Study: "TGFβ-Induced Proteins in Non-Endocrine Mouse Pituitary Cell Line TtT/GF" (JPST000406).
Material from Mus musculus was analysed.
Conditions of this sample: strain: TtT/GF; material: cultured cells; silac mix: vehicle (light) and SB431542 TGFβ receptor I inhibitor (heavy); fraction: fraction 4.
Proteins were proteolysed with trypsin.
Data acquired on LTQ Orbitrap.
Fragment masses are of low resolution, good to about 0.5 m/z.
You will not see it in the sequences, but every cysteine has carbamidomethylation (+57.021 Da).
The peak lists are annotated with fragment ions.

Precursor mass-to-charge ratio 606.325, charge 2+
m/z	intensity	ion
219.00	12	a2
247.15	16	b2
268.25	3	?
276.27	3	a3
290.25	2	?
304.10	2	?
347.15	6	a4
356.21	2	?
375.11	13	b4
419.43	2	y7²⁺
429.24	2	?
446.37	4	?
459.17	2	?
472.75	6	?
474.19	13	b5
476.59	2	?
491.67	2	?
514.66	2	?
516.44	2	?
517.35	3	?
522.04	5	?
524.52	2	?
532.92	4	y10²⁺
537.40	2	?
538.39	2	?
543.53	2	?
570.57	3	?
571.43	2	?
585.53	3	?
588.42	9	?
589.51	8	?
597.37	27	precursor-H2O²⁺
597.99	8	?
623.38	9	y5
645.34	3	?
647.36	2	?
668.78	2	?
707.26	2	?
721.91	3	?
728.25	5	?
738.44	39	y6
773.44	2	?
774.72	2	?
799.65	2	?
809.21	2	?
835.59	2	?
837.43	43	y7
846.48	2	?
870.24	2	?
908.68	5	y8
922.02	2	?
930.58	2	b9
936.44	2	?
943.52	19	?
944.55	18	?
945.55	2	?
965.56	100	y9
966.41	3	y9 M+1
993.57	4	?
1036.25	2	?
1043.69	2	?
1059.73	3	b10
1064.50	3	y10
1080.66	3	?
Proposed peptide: FVGAVDPIMEK(+6)
Certainty: 0.99
Molecular formula: C49[13C]6H88N12O16S
Bonds covered: 8 of 10
Protein match: Argininosuccinate lyase (Asl, Q91YI0)
Neutral mass: 1210.635 Da
Order not shown by the fragments: P7-M9